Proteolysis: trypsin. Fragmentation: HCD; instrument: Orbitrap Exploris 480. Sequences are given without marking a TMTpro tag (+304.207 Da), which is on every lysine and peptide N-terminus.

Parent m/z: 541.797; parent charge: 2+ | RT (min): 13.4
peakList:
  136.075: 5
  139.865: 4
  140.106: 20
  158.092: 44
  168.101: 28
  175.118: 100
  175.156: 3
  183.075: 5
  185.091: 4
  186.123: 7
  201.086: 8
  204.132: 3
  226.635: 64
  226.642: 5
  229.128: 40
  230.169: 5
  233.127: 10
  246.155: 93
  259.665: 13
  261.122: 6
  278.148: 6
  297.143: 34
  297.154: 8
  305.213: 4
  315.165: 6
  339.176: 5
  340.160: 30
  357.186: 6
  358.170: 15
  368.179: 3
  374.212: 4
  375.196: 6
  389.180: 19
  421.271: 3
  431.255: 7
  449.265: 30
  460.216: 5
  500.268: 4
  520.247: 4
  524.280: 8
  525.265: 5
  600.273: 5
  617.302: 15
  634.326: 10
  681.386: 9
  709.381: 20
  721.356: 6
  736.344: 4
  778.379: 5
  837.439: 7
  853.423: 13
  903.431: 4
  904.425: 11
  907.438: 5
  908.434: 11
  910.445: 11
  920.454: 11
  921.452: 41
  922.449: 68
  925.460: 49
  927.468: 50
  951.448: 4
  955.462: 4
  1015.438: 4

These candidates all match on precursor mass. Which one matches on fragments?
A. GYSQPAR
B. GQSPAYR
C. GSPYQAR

It's C: GSPYQAR. Tally of matched b and y ions: 4 for A, 3 for B and 8 for C.

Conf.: almost certain, 99%
Labelled peaks: 136.08 Y immonium, 158.09 y1-17, 175.12 y1, 229.13 y2-17, 246.16 y2, 305.21 intact tag, 357.19 y3-17, 374.21 y3, 389.18 int PYQ, 421.27 a2, 431.26 b2-18, 449.27 b2, 460.22 int PYQA, 520.25 y4-17, 617.30 y5-17, 634.33 y5, 681.39 a4, 709.38 b4, 721.36 y6, 837.44 b5